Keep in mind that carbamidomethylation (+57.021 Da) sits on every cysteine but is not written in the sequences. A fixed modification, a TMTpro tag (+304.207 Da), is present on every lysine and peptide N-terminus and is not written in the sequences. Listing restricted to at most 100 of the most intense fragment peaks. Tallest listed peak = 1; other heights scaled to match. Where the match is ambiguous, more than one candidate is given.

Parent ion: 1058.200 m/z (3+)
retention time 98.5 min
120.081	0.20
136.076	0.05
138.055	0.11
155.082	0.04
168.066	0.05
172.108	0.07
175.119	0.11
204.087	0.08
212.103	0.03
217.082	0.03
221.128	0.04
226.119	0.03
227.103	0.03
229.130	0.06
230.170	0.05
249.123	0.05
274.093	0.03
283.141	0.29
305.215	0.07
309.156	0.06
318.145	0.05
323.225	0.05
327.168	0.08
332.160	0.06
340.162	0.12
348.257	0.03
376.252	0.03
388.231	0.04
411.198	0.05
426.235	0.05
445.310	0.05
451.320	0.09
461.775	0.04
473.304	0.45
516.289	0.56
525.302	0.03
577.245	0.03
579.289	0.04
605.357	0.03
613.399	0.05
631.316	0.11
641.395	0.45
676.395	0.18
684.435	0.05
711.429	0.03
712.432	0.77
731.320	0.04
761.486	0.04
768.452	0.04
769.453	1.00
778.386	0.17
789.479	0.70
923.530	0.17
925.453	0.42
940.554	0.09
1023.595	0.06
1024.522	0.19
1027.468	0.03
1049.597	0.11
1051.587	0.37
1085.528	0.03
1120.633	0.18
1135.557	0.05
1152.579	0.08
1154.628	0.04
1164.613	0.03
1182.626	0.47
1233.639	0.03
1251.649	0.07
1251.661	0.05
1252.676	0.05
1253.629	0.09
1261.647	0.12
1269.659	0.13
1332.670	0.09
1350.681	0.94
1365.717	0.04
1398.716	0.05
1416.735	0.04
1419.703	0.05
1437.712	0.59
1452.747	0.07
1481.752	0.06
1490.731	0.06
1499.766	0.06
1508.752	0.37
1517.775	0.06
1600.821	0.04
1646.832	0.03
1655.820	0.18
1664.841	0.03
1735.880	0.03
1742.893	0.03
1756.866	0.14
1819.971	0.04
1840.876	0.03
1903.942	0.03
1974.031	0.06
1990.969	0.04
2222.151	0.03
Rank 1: PAPAAGPGQMSFTFASPTQVFFDGANVR - 99%
Mods: only the fixed ones | Formula: C138[13C]7H215N35[15N]2O41S | Matched intensity: 75% | Bonds covered: 22 of 27 | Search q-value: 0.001 | Observed mass: 3171.578 Da | Cleavage: one end was not made by the enzyme
Labelled peaks:
120.081 → F immonium
155.082 → int. GP
175.119 → y1
212.103 → int. GPG
221.128 → int. FT-CO
226.119 → int. AGP
249.123 → int. FT
283.141 → int. PGQ
305.215 → tag ion
309.156 → int. PTQ-H2O
327.168 → int. PTQ
340.162 → int. GPGQ
388.231 → y3
426.235 → int. PTQV
445.310 → a2
473.304 → b2
516.289 → y5
613.399 → a4
631.316 → y6
641.395 → b4
684.435 → a5
712.432 → b5
769.453 → b6
778.386 → y7
923.530 → b8
925.453 → y8
1023.595 → a9
1024.522 → y9
1051.587 → b9
1135.557 → y10-NH3
1152.579 → y10
1154.628 → a10
1164.613 → b10-H2O
1182.626 → b10
1251.649 → b11-H2O
1253.629 → y11
1269.659 → b11
1332.670 → y12-H2O
1350.681 → y12
1398.716 → b12-H2O
1416.735 → b12
1419.703 → y13-H2O
1437.712 → y13
1490.731 → y14-H2O
1499.766 → b13-H2O
1508.752 → y14
1517.775 → b13
1646.832 → b14-H2O
1655.820 → y15
1664.841 → b14
1735.880 → b15
1756.866 → y16
1903.942 → y17
1990.969 → y18

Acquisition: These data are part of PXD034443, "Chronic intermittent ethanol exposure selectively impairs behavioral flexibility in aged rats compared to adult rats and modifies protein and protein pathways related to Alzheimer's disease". Source organism: Rattus norvegicus. Sample conditions: material: hippocampus; time: young adult (8 weeks old at start); tmt mix: ethanol gavage and water gavage rats; fraction: 12. Proteins were subjected to digestion with trypsin. Instrument used: Q Exactive HF.